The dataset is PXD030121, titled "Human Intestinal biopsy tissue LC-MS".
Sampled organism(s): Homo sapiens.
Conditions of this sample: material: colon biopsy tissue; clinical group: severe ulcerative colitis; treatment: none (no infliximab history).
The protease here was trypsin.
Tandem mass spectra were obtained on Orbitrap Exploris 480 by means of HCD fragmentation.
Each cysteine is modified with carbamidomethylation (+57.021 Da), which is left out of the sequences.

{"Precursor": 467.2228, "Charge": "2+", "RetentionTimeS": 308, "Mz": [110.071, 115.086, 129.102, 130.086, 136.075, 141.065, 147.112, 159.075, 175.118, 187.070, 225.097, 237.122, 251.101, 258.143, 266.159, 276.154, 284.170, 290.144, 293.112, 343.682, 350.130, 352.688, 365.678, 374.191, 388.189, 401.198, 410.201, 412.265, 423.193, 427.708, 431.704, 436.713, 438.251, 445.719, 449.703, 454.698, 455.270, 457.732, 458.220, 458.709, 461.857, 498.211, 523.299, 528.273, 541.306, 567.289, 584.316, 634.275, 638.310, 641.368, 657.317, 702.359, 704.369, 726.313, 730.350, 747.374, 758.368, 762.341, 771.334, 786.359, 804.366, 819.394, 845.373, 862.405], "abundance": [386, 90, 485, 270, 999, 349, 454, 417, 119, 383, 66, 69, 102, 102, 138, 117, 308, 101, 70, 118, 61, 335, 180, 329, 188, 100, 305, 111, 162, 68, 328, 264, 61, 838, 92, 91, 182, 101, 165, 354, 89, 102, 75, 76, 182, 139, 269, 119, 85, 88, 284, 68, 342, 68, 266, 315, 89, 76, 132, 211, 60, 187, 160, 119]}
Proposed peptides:
#1 ADYEK[Carbamyl]HK 85%
Chemical formula: C40H60N12O14; Matched intensity: 53%; Bond coverage: 6 of 6; Precursor neutral mass: 932.431 Da; Residues the ladder does not order: none
Peaks accounted for: 136.075 immonium Y, 129.102 y(1)-H2O, 147.112 y(1), 159.075 a(2), 110.071 immonium H, 187.070 b(2), 458.709 parent-NH3++, 374.191 y(5)++, 431.704 y(6)++, 747.374 y(5), 284.170 y(2), 130.086 y(1)-NH3, 584.316 y(4), 730.350 y(5)-NH3, 455.270 y(3), 365.678 y(5)-NH3++, 458.220 parent-H2O++, 423.193 y(6)-NH3++, 845.373 y(6)-NH3, 567.289 y(4)-NH3, 266.159 y(2)-H2O, 862.405 y(6), 293.112 internal YE, 350.130 b(3)